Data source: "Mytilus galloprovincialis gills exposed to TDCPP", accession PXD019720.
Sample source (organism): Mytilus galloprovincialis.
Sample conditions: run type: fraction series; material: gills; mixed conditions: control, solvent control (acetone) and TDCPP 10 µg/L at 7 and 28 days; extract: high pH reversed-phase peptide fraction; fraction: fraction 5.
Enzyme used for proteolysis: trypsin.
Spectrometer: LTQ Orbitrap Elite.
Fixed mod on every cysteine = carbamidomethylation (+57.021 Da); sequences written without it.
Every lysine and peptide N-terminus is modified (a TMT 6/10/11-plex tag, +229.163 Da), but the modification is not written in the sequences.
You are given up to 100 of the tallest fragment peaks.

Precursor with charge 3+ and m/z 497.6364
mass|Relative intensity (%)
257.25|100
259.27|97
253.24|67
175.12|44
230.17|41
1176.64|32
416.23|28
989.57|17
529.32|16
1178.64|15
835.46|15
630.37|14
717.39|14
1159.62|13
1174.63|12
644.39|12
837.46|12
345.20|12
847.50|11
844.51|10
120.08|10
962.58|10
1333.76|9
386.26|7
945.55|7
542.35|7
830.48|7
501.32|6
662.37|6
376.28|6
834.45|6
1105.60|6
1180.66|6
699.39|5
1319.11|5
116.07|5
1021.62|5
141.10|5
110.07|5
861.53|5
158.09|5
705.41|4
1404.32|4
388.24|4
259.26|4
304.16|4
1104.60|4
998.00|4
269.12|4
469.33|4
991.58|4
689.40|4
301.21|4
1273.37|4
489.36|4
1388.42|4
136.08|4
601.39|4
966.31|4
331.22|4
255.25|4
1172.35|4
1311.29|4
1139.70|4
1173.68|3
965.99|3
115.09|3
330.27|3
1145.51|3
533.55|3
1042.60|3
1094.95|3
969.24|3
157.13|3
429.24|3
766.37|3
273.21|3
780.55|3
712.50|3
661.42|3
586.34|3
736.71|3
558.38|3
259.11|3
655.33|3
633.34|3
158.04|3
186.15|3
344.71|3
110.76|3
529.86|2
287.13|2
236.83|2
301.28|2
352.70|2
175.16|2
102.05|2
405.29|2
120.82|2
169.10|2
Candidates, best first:
  DALTSLKER	0.99
Molecular formula: C59[13C]8H117N15[15N]2O20 | Theoretical neutral mass: 1489.8870 Da | Mass error: +0.3 ppm | Matched intensity: 29% | Bonds covered: 8 of 8 | Source protein: Histone H1/5 (MGAL_10B007301, A0A8B6ETA9) | Location: 62-70 | Protein's organism: Mytilus galloprovincialis | Observed mass: 1489.887 Da
Fragment ions: 175.12 = y1; 304.16 = y2; 661.42 = y3; 331.22 = y3(2+); 861.53 = y5; 962.58 = y6; 345.20 = b1; 416.23 = b2; 529.32 = b3; 630.37 = b4; 717.39 = b5; 830.48 = b6; 158.09 = y1-17; 287.13 = y2-17; 644.39 = y3-17; 844.51 = y5-17; 945.55 = y6-17; 699.39 = b5-18; 388.24 = a2; 501.32 = a3; 689.40 = a5; 558.38 = int. SLK; 102.05 = E immonium; 230.17 = cleaved tag